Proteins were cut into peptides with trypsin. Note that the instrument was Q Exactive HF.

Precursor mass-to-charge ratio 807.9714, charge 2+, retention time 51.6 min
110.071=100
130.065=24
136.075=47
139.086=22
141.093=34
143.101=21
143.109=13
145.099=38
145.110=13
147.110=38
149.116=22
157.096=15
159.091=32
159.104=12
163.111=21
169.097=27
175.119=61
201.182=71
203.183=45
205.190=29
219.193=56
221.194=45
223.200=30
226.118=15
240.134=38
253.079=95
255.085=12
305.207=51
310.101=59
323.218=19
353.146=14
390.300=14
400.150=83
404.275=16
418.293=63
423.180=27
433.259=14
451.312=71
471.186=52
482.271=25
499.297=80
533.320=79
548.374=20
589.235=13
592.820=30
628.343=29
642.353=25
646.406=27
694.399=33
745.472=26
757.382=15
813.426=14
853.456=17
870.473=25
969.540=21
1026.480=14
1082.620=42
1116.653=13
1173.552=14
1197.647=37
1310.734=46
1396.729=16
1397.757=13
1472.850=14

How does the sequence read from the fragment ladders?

Precursor (2+) at m/z 807.9714: neutral mass 1613.928 Da.

For the y series, read from the C-terminus and start from water plus a proton (19.018):
y1 175.119: +156.101 = R
y? 499.297: +324.178 = an open gap
y? 628.343: +129.046 = E
y? 757.382: +129.039 = E
y? 870.473: +113.091 = L/I
y? 969.540: +99.067 = V
y? 1082.620: +113.080 = L/I
y? 1197.647: +115.027 = D
Beyond the last y ion, up to the whole peptide (MH+): 417.29 = L/I with the terminal +304.21

From the N-terminus, the b series, with one proton (1.007) as its origin:
b1 418.293: +417.286 = L/I with the terminal +304.21
b2 533.320: +115.027 = D
b3 646.406: +113.086 = L/I
b4 745.472: +99.066 = V
b? 1116.653: +371.181 = an open gap

That gives (+304.21)-LDLVLEE{324.178}R; these steps do not settle the rest. I and L are not distinguished.

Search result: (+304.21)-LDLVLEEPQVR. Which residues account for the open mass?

Gap 324.178 -> PQV (324.180)
The whole peptide comes to 1613.930 Da, against 1613.928 measured.

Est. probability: 99%
Fragment matches: 175.119 [y1]; 390.300 [a1]; 418.293 [b1]; 482.271 [y4-NH3]; 499.297 [y4]; 533.320 [b2]; 628.343 [y5]; 646.406 [b3]; 745.472 [b4]; 757.382 [y6]; 853.456 [y7-NH3]; 870.473 [y7]; 969.540 [y8]; 1082.620 [y9]; 1116.653 [b7]; 1197.647 [y10]